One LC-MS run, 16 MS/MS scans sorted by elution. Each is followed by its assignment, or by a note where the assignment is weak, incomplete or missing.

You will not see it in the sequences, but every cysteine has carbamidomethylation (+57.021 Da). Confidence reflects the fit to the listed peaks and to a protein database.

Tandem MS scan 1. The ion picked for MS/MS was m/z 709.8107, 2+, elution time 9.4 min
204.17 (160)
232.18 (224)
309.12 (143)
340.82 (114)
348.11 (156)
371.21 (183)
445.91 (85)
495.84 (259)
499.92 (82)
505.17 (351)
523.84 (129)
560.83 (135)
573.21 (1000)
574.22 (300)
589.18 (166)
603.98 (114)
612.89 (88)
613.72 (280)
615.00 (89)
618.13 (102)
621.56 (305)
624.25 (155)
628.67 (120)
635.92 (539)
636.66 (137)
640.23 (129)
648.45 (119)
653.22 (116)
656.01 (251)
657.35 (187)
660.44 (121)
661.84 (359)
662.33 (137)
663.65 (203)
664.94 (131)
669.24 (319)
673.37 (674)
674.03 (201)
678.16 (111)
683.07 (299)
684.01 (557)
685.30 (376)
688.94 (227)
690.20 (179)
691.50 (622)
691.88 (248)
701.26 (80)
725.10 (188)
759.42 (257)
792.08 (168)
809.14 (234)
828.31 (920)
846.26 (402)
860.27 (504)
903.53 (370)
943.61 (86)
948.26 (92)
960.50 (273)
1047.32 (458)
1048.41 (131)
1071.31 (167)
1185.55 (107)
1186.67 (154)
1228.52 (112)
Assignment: AGQDSGGSGEPGANSK [almost certain, 99%]
Elemental formula: C54H87N19O26
Theoretical neutral mass: 1417.6070 Da
Precursor mass error: -0.1 ppm
Bonds covered: 6 of 15
Observed mass: 1417.607 Da
Fragment ions: b7 or y6 573.21, b10-H2O 828.31, y12 1047.32, y9 or b10 846.26, y10 903.53, y11 960.50, y8 759.42, b13 1071.31, y3 348.11, y12 M+1 1048.41, b14 1185.55

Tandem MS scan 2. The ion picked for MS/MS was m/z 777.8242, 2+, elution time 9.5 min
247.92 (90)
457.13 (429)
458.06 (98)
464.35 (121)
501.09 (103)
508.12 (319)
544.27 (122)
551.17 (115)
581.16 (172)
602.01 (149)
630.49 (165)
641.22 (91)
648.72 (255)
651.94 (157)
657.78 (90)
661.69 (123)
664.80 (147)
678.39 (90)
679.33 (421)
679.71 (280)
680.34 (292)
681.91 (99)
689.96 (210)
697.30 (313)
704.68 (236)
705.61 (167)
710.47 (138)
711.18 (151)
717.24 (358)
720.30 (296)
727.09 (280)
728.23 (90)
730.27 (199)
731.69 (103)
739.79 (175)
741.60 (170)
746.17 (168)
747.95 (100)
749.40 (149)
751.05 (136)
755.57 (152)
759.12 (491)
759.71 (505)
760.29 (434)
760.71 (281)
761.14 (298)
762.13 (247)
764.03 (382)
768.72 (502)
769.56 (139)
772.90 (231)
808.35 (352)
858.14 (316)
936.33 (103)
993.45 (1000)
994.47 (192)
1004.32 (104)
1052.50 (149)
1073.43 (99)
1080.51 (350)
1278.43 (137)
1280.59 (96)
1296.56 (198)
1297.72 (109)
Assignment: EEDTSGQEQSDTTK [almost certain, 99%]
Elemental formula: C59H95N17O32
Theoretical neutral mass: 1553.6329 Da
Precursor mass error: +0.6 ppm
Bonds covered: 8 of 13
Observed mass: 1553.634 Da
Fragment ions: y9 993.45, parent-H2O²⁺ 768.72, b4-H2O 457.13, y6 679.33, y7 808.35, y10 1080.51, b7-NH3 730.27, y12 1296.56, y9 M+1 994.47, b5-H2O 544.27, y4 464.35, y5 551.17, y12 M+1 1297.72, b9 1004.32, y8 936.33, b10-H2O 1073.43, b4-H2O M+1 458.06

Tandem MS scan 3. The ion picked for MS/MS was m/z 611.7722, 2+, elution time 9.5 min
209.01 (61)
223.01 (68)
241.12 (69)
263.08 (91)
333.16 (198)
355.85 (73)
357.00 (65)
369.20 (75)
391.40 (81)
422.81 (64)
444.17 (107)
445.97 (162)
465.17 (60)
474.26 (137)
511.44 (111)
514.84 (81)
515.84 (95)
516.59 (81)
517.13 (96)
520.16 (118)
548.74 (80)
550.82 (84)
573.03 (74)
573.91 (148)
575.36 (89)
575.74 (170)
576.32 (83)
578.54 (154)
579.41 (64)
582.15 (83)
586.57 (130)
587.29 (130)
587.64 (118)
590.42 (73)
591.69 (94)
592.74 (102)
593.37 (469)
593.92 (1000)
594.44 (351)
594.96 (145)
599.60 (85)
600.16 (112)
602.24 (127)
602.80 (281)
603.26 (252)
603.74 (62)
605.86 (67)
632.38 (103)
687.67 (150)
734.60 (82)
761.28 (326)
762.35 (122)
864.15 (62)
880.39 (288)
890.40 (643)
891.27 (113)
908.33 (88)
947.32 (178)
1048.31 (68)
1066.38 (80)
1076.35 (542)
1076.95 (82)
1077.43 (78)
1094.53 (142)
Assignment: RGEMTGEEGEK [almost certain, 99%]
Elemental formula: C47H79N15O21S
Theoretical neutral mass: 1221.5296 Da
Precursor mass error: +0.2 ppm
Bonds covered: 9 of 10
Observed mass: 1221.530 Da
Fragment ions: b8 890.40, b10 1076.35, b7 761.28, y8 880.39, parent-H2O²⁺ 602.80, y3 333.16, b9 947.32, b4 474.26, b7 M+1 762.35, b8 M+1 891.27, y4-H2O 444.17, b6 632.38, b5 575.36, y10 1066.38

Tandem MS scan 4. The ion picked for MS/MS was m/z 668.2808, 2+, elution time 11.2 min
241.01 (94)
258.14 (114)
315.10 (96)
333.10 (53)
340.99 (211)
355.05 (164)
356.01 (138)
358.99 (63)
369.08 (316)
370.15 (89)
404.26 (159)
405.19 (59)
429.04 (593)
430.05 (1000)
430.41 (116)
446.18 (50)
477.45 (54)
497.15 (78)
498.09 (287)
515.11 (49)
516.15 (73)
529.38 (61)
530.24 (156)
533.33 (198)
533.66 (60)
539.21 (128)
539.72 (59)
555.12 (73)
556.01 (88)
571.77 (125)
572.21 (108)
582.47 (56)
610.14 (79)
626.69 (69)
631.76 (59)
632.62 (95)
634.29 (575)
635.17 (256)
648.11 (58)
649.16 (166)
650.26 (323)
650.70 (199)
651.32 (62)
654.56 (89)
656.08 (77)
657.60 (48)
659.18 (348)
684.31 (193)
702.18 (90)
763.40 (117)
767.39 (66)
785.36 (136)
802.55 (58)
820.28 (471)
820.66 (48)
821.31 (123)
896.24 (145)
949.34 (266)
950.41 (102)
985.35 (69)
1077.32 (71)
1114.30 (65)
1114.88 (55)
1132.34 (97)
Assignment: EEQEGETEAEGK [almost certain, 99%]
Elemental formula: C52H82N14O27
Theoretical neutral mass: 1334.5474 Da
Precursor mass error: -0.3 ppm
Bonds covered: 9 of 11
Observed mass: 1334.547 Da
Fragment ions: y6 634.29, y8 820.28, parent-H2O²⁺ 659.18, b3-H2O 369.08, y9 949.34, y6 M+1 635.17, y5 533.33, b6-H2O 684.31, y4 404.26, b7-H2O 785.36, y10²⁺ 539.21, y7 763.40, y9 M+1 950.41, b10 1132.34, y3-H2O 315.10, b2-H2O 241.01, b6 702.18, b5-H2O 555.12, b9-H2O 985.35, y4 M+1 405.19, y3 333.10

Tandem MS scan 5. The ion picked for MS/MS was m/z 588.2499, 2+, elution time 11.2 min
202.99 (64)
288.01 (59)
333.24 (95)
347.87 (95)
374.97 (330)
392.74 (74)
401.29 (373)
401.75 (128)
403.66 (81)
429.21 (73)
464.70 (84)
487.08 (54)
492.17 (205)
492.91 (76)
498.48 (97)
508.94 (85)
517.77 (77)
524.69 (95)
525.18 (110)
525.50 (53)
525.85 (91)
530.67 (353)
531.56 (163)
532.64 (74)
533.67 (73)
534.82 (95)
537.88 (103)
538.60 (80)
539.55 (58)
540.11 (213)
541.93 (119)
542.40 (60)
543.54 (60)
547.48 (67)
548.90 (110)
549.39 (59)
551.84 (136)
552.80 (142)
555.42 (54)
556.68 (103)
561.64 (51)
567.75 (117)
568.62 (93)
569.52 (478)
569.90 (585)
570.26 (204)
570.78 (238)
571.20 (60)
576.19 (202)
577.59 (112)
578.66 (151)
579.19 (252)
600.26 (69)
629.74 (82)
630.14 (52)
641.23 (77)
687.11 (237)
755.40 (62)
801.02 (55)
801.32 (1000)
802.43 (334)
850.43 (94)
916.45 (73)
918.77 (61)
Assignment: DSGDPQGDAGTR [almost certain, 99%]
Elemental formula: C44H70N16O22
Theoretical neutral mass: 1174.4851 Da
Precursor mass error: +0.2 ppm
Bonds covered: 6 of 11
Observed mass: 1174.485 Da
Fragment ions: y8 801.32, y8²⁺ 401.29, y11²⁺ 530.67, y8 M+1 802.43, b4 374.97, parent-H2O²⁺ 579.19, y6 576.19, y3 333.24, y9 916.45, b6 600.26, b2 202.99

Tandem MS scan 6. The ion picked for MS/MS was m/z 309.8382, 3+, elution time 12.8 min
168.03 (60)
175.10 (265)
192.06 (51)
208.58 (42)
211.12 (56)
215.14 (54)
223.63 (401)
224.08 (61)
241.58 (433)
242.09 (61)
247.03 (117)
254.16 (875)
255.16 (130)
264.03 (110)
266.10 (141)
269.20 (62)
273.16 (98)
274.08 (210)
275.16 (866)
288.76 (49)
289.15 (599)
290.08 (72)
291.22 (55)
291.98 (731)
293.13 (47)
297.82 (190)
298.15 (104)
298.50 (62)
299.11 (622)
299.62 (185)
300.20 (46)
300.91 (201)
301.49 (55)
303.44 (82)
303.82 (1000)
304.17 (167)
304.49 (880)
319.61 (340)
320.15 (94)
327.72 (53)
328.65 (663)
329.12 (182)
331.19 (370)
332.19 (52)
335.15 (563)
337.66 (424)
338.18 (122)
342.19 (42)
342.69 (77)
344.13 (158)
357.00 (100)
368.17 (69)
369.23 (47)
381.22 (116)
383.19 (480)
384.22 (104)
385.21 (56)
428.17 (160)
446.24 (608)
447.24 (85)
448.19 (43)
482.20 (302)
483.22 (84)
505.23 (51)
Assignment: RPEVDGVR [almost certain, 99%]
Elemental formula: C38H66N14O13
Theoretical neutral mass: 926.4934 Da
Precursor mass error: -0.7 ppm
Bonds covered: 6 of 7
Observed mass: 926.493 Da
Fragment ions: parent-H2O³⁺ 303.82, b2 254.16, b5²⁺ 299.11, y4 446.24, b3 383.19, b4²⁺ 241.58, y6²⁺ 337.66, y4²⁺ 223.63, y3 331.19, b4 482.20, y1 175.10, y2 274.08, b3 M+1 384.22, y5²⁺ 273.16, y4 M+1 447.24, b4 M+1 483.22, b6²⁺ 327.72

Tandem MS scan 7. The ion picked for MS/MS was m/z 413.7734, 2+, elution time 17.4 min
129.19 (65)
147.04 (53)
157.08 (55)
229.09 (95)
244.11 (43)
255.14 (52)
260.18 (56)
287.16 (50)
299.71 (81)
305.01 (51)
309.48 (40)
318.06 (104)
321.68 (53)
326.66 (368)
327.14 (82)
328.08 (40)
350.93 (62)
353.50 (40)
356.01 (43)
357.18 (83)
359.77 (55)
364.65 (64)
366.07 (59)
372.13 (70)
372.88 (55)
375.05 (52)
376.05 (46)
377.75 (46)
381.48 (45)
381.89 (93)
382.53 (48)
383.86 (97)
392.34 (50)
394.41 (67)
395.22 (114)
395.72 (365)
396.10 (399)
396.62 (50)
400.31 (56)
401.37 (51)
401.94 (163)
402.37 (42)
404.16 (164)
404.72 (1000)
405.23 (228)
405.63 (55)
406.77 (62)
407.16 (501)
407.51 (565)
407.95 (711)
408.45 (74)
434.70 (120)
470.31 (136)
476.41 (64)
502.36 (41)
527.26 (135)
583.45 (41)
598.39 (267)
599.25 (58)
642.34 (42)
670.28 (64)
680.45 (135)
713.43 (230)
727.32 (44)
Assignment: IDKPILK [highly likely, 85%] or KVEIIPK [less likely, 10%]
The fragments do not clearly separate these candidates.
Elemental formula: C39H71N9O10
Theoretical neutral mass: 825.5324 Da
Precursor mass error: -0.2 ppm
Bonds covered: 5 of 6
Observed mass: 825.532 Da
Fragment ions (best match): parent-H2O²⁺ 404.72, y5 598.39, y6 713.43, y4 470.31, b6 680.45, b2 229.09, b3 357.18, y5²⁺ 299.71, y5 M+1 599.25, y2 260.18, y1 147.04

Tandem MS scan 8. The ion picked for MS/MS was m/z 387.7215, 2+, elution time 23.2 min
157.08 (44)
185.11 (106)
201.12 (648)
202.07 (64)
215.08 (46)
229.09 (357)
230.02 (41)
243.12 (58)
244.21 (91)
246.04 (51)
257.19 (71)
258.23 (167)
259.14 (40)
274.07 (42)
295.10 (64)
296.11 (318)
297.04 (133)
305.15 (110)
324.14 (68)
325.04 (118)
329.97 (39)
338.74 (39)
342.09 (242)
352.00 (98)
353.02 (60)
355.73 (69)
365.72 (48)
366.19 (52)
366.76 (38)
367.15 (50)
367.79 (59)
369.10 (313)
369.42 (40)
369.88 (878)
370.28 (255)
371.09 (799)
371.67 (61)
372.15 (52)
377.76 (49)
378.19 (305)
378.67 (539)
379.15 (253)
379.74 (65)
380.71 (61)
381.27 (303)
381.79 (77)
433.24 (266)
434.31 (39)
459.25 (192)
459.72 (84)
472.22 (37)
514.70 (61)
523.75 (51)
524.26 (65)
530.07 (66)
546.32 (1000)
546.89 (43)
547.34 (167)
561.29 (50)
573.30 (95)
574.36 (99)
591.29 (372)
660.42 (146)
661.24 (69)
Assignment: LSGLEQK [about even, 50%]
Observed mass: 773.428 Da
Fragment ions: b2 201.12, parent-H2O²⁺ 378.67, b3 258.23, y5 574.36, y2-H2O 257.19

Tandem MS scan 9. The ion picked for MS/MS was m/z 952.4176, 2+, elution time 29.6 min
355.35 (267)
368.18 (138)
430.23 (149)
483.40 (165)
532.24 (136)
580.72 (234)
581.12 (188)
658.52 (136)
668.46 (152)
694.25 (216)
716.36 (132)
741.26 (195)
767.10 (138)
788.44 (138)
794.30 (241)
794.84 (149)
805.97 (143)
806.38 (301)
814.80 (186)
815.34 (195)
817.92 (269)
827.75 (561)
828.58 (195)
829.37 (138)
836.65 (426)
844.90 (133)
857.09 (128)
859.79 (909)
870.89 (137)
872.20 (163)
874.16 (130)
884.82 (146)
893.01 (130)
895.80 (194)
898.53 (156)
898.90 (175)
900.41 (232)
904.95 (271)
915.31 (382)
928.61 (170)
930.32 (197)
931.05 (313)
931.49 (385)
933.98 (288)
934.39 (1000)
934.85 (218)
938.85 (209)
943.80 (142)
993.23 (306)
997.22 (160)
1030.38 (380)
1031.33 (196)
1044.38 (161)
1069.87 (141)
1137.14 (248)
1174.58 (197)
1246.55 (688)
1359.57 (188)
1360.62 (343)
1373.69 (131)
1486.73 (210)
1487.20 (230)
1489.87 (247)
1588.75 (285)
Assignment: GQMVEITDDCSHLQDR [almost certain, 99%]
Elemental formula: C75H122N24O30S2
Theoretical neutral mass: 1902.8200 Da
Precursor mass error: +0.3 ppm
Bonds covered: 9 of 15
Observed mass: 1902.821 Da
Fragment ions: y14²⁺ 859.79, y10 1246.55, y7 915.31, y8 1030.38, y13²⁺ 794.30, b13 1486.73, y8 M+1 1031.33, b7-H2O 741.26, y11 1359.57, y5 668.46, b6 658.52, b12 1373.69

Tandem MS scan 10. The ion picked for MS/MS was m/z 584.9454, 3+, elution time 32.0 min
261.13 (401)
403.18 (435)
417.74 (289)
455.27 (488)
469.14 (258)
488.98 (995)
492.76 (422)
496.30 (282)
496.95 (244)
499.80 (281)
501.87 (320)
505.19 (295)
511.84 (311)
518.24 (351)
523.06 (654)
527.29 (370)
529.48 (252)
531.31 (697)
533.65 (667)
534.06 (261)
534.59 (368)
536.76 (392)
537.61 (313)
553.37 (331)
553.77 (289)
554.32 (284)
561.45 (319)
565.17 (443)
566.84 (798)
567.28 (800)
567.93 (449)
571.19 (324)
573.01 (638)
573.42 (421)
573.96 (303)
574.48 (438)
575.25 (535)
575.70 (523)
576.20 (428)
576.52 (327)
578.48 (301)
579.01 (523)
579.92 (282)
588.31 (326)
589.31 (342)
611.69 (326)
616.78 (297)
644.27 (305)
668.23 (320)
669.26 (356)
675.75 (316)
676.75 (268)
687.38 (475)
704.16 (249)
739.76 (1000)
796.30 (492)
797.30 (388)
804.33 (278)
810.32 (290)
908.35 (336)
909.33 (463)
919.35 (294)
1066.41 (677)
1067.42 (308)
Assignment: VTEDAGAGSMFVGGAQQK [highly likely, 90%]
Elemental formula: C73H117N21O27S
Theoretical neutral mass: 1751.8148 Da
Precursor mass error: -0.3 ppm
Bonds covered: 8 of 17
Observed mass: 1751.814 Da
Fragment ions: b16²⁺ 739.76, y5 531.31, b11 1066.41, b11²⁺ 533.65, parent-H2O³⁺ 579.01, y7 687.38, y3 403.18, y6 588.31, b13²⁺ 611.69, b15²⁺ 675.75, b11 M+1 1067.42, b7 644.27, b10 919.35, y8²⁺ 417.74, b17²⁺ 804.33

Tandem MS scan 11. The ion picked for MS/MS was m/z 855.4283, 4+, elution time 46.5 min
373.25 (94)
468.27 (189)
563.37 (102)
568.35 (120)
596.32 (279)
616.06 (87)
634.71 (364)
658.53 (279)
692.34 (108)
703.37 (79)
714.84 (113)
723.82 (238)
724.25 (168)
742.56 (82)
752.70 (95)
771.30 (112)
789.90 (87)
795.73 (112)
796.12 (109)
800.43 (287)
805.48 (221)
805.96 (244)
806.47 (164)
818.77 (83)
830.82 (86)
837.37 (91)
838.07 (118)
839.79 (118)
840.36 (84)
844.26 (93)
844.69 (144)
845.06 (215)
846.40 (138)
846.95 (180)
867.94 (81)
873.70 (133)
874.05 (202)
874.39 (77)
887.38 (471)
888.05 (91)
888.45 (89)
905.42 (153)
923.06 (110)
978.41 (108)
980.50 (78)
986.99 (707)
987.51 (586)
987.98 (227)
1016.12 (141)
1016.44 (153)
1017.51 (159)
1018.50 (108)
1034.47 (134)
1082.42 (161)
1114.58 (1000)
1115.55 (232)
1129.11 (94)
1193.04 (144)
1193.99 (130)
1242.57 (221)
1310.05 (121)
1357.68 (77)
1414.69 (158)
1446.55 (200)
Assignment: DAYHPTPVVKPSLPSALAGAPDAEFSPNTDPTR [highly likely, 90%]
Elemental formula: C152H232N40O50
Theoretical neutral mass: 3417.6841 Da
Precursor mass error: -0.0 ppm
Bonds covered: 11 of 32
Observed mass: 3417.684 Da
Fragment ions: b20²⁺ 986.99, y8 887.38, b19³⁺ 634.71, y7 800.43, b20³⁺ 658.53, y13²⁺ 723.82, b25³⁺ 845.06, y13 1446.55, y25³⁺ 846.95, b32³⁺ 1082.42, y9-NH3 1017.51, y9-H2O or b30³⁺ 1016.44, b24²⁺ 1193.04, y9 1034.47, b26²⁺ or y26-H2O²⁺ 1310.05, b15²⁺ or b24³⁺ 795.73, b18²⁺ 923.06, y9-NH3 M+1 1018.50, y3 373.25, b16²⁺ 830.82, b9 980.50

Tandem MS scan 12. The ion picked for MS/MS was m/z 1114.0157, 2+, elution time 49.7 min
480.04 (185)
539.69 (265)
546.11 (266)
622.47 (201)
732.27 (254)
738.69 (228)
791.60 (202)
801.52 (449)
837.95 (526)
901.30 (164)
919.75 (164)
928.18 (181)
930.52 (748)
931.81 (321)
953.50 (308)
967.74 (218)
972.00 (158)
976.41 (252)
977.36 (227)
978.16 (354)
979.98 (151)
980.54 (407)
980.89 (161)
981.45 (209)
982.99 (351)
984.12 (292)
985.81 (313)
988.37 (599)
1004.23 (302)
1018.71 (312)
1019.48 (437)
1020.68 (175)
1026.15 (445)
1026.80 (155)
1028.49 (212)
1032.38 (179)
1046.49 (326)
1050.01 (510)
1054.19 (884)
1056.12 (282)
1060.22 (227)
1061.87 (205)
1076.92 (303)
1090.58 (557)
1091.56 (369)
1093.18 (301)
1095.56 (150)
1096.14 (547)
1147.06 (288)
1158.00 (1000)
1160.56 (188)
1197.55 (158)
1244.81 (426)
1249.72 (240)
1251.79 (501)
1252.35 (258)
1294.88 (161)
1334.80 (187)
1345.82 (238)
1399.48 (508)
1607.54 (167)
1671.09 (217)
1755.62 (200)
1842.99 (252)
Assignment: STEESLSEDAFTESELSPIR [highly likely, 90%]
Elemental formula: C93H147N23O40
Theoretical neutral mass: 2226.0176 Da
Precursor mass error: -0.3 ppm
Bonds covered: 5 of 19
Observed mass: 2226.017 Da
Fragment ions: y8 930.52, y7 801.52, b17 1842.99, y11 1249.72, b16 1755.62, y10-H2O 1160.56

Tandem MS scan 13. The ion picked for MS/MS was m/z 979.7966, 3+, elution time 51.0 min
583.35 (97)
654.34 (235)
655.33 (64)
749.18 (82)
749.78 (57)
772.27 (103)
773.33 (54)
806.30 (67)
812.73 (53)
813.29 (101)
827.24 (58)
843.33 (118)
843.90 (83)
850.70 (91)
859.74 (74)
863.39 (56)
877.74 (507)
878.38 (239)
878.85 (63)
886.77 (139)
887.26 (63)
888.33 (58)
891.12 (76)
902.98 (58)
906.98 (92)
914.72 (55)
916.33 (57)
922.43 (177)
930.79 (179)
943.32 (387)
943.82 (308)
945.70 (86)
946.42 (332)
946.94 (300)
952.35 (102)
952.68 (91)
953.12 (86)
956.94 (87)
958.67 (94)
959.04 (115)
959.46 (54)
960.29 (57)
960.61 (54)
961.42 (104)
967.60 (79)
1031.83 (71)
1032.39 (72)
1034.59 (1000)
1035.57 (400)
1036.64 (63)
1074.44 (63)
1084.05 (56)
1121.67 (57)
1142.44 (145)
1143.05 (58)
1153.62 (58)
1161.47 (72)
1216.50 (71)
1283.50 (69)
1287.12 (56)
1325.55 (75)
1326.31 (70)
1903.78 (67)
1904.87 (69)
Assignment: EMAPQSQPQEELEMGSMPSPVAPLPTR [about even, 60%]
Observed mass: 2936.368 Da
Fragment ions: y10 1034.59, b16-H2O²⁺ 877.74, y10 M+1 1035.57, b17-H2O²⁺ 943.32, y6 654.34, b21²⁺ 1142.44, b16²⁺ 886.77, b15²⁺ 843.33, b7 772.27, b17²⁺ 952.35, y5 583.35, y8 850.70, b13²⁺ 749.18, b17 M+1 1904.87, b17 1903.78, b7 M+1 773.33

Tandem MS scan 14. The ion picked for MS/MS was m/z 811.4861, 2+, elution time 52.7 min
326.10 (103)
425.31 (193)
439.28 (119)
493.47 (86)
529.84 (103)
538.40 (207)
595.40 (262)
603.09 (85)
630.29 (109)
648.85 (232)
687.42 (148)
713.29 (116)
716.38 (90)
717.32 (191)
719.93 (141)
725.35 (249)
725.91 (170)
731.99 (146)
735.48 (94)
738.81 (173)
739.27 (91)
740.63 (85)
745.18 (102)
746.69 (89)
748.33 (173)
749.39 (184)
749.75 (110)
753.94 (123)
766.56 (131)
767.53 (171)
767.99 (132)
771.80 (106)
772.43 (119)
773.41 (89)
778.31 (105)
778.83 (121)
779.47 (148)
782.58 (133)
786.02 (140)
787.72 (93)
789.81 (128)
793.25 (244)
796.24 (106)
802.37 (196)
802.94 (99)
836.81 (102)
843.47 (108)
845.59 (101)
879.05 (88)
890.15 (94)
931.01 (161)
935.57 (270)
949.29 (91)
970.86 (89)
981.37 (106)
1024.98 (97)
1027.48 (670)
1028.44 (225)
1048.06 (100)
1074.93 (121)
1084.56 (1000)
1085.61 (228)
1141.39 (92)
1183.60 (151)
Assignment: LIVLVGPSGVGVNELR [almost certain, 99%]
Elemental formula: C73H128N20O21
Theoretical neutral mass: 1620.9563 Da
Precursor mass error: +0.8 ppm
Bonds covered: 7 of 15
Observed mass: 1620.958 Da
Fragment ions: y11 1084.56, y10 1027.48, b10 935.57, b6 595.40, y13²⁺ 648.85, y11 M+1 1085.61, y10 M+1 1028.44, b5 538.40, parent-H2O²⁺ 802.37, y12 1183.60, b8 779.47, y6 687.42, b4 439.28, y5 630.29, y8 843.47, b3 326.10

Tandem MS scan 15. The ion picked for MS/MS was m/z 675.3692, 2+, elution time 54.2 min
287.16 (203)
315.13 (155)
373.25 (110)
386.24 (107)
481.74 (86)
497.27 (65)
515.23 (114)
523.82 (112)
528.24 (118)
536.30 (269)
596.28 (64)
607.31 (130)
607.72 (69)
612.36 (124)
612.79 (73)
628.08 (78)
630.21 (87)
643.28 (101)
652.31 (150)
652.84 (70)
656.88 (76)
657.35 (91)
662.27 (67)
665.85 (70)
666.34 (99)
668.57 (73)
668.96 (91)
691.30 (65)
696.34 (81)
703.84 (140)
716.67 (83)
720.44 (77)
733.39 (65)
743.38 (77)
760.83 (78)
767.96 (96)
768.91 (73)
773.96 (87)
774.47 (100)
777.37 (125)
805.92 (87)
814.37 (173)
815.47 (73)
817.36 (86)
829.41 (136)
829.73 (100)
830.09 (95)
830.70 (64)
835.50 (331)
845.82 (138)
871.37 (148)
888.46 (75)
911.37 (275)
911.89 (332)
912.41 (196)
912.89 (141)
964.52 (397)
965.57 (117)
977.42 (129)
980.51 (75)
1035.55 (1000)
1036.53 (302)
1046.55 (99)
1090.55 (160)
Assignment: EIDAKYQEILK [less likely, 30%]
Observed mass: 1348.724 Da
Fragment ions: b9 1090.55, b8 977.42, y5-H2O 612.36, y3 373.25, parent-H2O²⁺ 666.34, y5 630.21, b6 720.44

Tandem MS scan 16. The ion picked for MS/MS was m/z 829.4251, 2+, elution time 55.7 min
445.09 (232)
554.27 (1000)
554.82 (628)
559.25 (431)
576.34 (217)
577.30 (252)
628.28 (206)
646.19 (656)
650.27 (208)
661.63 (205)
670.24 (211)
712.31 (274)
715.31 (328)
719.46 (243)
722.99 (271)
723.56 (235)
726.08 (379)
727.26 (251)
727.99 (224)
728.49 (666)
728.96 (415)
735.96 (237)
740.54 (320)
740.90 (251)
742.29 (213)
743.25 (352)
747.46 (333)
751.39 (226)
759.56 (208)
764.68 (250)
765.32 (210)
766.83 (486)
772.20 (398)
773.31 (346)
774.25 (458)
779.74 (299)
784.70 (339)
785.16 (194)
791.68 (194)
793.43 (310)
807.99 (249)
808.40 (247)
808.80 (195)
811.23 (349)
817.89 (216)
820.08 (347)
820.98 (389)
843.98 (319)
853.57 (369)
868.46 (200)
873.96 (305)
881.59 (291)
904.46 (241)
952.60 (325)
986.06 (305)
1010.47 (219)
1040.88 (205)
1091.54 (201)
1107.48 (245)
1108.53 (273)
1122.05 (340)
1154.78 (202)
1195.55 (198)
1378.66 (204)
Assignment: DFLSNPEDVANLVPK [highly likely, 90%]
Elemental formula: C74H116N18O25
Theoretical neutral mass: 1656.8359 Da
Precursor mass error: -0.2 ppm
Bonds covered: 4 of 14
Observed mass: 1656.836 Da
Fragment ions: b5-H2O 559.25, y14²⁺ 772.20, parent-H2O²⁺ 820.08, y7 740.54, b5 577.30, b4-H2O 445.09, y13-NH3 1378.66, y11 1195.55

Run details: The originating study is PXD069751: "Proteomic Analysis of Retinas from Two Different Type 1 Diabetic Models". The material is from Mus musculus. Recorded for this sample: material: retina. Cleavage enzyme: trypsin. The mass spectrometer used was Orbitrap Eclipse, with CID as the fragmentation method. Fragment masses are of low resolution, good to about 0.5 m/z.